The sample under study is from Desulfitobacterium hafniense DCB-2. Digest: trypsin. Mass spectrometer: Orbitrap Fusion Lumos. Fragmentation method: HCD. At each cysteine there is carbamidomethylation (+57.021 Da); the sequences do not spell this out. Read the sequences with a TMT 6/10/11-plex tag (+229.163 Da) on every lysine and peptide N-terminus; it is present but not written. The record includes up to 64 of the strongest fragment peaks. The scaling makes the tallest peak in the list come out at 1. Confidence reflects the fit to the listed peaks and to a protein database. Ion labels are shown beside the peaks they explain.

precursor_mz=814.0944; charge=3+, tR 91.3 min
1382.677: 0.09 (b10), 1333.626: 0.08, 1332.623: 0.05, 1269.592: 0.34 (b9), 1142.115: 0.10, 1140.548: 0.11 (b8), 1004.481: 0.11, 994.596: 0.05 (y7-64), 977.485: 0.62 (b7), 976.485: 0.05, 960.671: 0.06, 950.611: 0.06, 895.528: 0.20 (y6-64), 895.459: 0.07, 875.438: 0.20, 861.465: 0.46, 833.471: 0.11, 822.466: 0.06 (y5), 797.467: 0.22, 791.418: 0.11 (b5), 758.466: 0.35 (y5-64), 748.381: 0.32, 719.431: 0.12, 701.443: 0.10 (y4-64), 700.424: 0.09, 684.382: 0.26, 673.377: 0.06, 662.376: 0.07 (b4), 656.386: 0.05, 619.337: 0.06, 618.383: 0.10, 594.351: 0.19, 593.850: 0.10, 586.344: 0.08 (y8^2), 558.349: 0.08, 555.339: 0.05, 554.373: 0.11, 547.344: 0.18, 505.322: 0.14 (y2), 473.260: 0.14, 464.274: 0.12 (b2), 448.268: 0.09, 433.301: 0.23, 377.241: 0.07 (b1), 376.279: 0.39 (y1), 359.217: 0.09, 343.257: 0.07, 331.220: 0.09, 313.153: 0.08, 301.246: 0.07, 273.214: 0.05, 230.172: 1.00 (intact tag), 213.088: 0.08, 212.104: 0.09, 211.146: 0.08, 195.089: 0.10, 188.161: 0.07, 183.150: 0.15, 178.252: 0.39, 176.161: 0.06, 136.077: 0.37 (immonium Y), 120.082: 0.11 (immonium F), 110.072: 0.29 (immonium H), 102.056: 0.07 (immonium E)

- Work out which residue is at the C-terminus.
  Lysine, i.e. K.

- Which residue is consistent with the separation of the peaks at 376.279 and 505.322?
  They sit 129.043 apart, and that matches glutamate (E) (residue mass 129.043).

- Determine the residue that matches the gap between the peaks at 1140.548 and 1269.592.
  Delta = 129.044; match: glutamate (E) (residue mass 129.043).

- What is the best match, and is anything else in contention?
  {"FSPTEADYEIVHGM(ox)IEK": "firm"}

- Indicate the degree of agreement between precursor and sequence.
  The expected m/z is 814.0872, making the error +8.8 ppm.

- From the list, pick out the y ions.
  y1, y2, y5 and y8.

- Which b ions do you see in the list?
  b1, b2, b4, b5, b7, b8, b9 and b10.